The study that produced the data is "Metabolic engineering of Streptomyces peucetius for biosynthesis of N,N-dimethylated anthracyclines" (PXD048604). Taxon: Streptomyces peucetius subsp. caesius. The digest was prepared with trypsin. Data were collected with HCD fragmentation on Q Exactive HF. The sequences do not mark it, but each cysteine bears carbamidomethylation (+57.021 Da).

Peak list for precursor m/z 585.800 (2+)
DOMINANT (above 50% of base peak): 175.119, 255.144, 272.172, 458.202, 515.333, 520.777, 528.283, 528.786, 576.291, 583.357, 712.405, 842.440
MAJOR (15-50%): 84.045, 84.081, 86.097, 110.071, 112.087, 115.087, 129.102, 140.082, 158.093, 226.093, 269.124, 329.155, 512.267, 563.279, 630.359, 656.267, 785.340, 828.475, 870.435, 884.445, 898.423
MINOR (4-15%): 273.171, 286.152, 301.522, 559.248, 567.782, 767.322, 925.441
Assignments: y1 +R (175.12), y5 (515.33), y6 +D (630.36), y8 +PD (842.44), y10^2 +GR (528.28), b3 +DGR (329.16), b6 +PDD (656.27), b9 +LGV (925.44), y1-NH3 (158.09), Imm-L/I (86.10), Imm-R-NH3 (112.09), y10^2 isotope (528.79)
Sequence: DGRPDDLGVAR
Probability: 95%
Elemental formula: C47H79N17O18 | Calculated monoisotopic mass: 1169.5789 Da | Intensity explained: 33% | Source protein: Inositol-1-monophosphatase (OGH68_27970, A0ABY6ID34) | Protein positions: 33-43 | Organism: Streptomyces peucetius | Precursor neutral mass: 1169.585 Da
Probable second peptide in the scan: ERGDEPTIPR (2+, m/z 585.30): y2 (272.17), b2 (286.15), b4 (458.20), y5 (583.36), y6 (712.41), b7 (785.34), y8 (884.45)